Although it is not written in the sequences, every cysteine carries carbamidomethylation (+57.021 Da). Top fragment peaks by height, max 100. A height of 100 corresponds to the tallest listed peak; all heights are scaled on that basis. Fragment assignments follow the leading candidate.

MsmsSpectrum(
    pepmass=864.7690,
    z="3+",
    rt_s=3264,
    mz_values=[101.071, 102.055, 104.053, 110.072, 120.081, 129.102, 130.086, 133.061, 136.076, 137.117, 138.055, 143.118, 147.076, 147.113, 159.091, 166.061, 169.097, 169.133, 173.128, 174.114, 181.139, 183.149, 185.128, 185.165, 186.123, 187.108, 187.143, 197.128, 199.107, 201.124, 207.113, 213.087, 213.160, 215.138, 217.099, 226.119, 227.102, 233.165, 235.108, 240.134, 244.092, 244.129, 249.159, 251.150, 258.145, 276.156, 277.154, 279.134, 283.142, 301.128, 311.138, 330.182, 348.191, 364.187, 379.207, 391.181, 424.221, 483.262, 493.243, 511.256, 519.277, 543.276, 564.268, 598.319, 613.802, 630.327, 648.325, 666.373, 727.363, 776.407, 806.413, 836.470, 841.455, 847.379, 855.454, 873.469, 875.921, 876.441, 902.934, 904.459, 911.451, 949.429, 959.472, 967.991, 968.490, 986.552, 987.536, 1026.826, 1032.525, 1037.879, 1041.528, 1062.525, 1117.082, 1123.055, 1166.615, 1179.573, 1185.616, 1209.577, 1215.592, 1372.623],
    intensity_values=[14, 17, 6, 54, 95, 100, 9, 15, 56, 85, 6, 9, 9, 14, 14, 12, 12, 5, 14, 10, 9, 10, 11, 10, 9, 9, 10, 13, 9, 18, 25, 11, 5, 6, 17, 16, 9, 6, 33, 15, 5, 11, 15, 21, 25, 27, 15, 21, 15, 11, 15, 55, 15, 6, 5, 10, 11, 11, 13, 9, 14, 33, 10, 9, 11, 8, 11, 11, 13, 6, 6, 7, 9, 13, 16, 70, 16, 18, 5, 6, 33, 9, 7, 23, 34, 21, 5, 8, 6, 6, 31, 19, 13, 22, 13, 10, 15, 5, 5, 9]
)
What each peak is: 147.113 is y1, 276.156 is y2, 391.181 is y3, 519.277 is y4, 648.325 is y5, 776.407 is y6, 873.469 is y7, 986.552 is y8, 875.921 is y14(2+), 911.451 is y15(2+), 967.991 is y16(2+), 1041.528 is y17(2+), 1123.055 is y18(2+), 235.108 is b2, 348.191 is b3, 511.256 is b4, 129.102 is y1-18, 130.086 is y1-17, 258.145 is y2-18, 855.454 is y7-18, 902.934 is y15-17(2+), 959.472 is y16-17(2+), 1032.525 is y17-18(2+), 217.099 is b2-18, 330.182 is b3-18, 493.243 is b4-18, 207.113 is a2, 483.262 is a4, 173.128 is internal SL-28, 185.128 is internal LA, 201.124 is internal SL, 244.129 is internal DK, 249.159 is internal LY-28, 277.154 is internal LY, 283.142 is internal YF-28, 311.138 is internal YF, 364.187 is internal SLY, 424.221 is internal LYF, 598.319 is internal PKEKD, 727.363 is internal PKEKDE, 102.055 is immonium E, 120.081 is immonium F, 136.076 is immonium Y, 968.490 is y16(2+) isotope
Sequence: FSLYFLAYEDKNDIPKEKDEK
Match probability: 0.99
Formula: C120H178N26O38; Error: +2.2 ppm; Backbone bonds with an ion: 14 of 20; Protein match: Lactoylglutathione lyase (GLO1, Q04760); Protein positions: 68-88; Observed mass: 2591.285 Da; Order taken from the database: F1-S2, Y8-D13

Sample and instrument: Material from Homo sapiens was analysed. The study combines limited proteolysis with SILAC to find proteins whose conformation differs between the non-tumorigenic breast epithelial cell line MCF-10A and the breast cancer cell line MCF-7. Lysates from the two labelled cell lines were mixed and digested either with proteinase K then trypsin, or with trypsin alone. MCF-7 versus MCF-7 mixes served as a null control. Experimental condition: material: cell lysate; method: SILAC, Q Exactive; silac pair: MCF-10A vs MCF-7. The digest was prepared with trypsin. The technique used to fragment the peptides was HCD.